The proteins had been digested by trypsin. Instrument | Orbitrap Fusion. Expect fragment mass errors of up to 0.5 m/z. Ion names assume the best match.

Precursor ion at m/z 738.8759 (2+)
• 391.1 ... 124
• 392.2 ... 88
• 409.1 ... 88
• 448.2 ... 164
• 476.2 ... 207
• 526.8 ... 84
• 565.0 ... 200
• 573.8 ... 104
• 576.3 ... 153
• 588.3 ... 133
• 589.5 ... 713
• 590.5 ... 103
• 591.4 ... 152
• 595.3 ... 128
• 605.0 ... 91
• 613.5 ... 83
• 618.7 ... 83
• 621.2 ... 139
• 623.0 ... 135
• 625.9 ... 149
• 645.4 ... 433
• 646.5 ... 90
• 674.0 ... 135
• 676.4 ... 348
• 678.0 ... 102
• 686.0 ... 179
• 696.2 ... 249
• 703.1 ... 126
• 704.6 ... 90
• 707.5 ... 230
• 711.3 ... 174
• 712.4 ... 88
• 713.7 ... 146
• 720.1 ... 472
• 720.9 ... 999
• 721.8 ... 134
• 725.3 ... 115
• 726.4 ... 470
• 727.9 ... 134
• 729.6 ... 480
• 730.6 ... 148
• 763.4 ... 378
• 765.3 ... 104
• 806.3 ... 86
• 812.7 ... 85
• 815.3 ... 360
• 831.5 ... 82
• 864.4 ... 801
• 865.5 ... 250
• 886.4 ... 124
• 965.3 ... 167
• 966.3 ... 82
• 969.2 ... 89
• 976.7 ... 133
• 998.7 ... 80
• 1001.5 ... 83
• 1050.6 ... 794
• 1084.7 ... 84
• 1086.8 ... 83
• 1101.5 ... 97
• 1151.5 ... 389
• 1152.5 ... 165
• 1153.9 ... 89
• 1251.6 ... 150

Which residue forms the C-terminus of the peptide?
Lysine, written K.

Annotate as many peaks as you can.
409.1 b4-H2O | 476.2 y4 | 576.3 y11++ | 589.5 y5 | 590.5 y5 M+1 | 595.3 b6-H2O | 613.5 b6 | 625.9 y12++ | 676.4 y6 | 696.2 b7-H2O | 729.6 prec-H2O++ | 763.4 y7 | 864.4 y8 | 865.5 y8 M+1 | 1001.5 b10 | 1050.6 y10 | 1151.5 y11 | 1152.5 y11 M+1

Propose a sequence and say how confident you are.
EPVTGETSSITDLK (99%)